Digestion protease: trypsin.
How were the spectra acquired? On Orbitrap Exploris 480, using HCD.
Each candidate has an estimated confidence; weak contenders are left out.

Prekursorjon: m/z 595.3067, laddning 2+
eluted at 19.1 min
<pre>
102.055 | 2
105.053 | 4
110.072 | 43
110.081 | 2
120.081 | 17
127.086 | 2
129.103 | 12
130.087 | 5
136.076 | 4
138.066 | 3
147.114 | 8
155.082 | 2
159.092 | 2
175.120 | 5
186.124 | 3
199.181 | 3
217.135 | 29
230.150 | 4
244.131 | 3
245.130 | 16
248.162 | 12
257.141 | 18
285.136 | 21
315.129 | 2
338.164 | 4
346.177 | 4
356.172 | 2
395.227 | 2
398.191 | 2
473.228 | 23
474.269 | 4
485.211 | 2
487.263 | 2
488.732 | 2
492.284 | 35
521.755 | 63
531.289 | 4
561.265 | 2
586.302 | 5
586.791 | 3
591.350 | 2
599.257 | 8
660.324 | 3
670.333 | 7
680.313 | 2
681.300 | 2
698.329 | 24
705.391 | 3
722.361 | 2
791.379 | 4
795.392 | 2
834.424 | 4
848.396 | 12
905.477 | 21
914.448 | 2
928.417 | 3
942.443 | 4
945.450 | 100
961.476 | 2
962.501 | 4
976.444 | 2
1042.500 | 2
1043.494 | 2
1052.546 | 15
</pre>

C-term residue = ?
K (lysine).

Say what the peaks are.
147.114,y1+ +K
248.162,y2+ +T
395.227,y3+ +F
492.284,y4+ +P
591.350,y5+ +V
705.391,y6+ +N
834.424,y7+ +E
905.477,y8+ +A
1052.546,y9+ +F
285.136,b2+ +HF
356.172,b3+ +A
485.211,b4+ +E
599.257,b5+ +N
698.329,b6+ +V
795.392,b7+ +P
398.191,b7++
942.443,b8+ +F
1043.494,b9+ +T
129.103,y1-H2O+
130.087,y1-NH3+
230.150,y2-H2O+
474.269,y4-H2O+
338.164,b3-H2O+
680.313,b6-H2O+
681.300,b6-NH3+
257.141,a2+
670.333,a6+
914.448,a8+
586.302,precursor-H2O++
586.791,precursor-NH3++
315.129,AEN internal
346.177,PFT internal
102.055,imm(E)
110.072,imm(H)
120.081,imm(F)

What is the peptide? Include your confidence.
HFAENVPFTK 99%
Looks chimeric with: FPPGMEEQVR, 2+, precursor 595.29. Ions: y1+ 175.120, b2+ 245.130, y4+ 531.289, y7+ 848.396, y8+ 945.450, y9+ 1042.500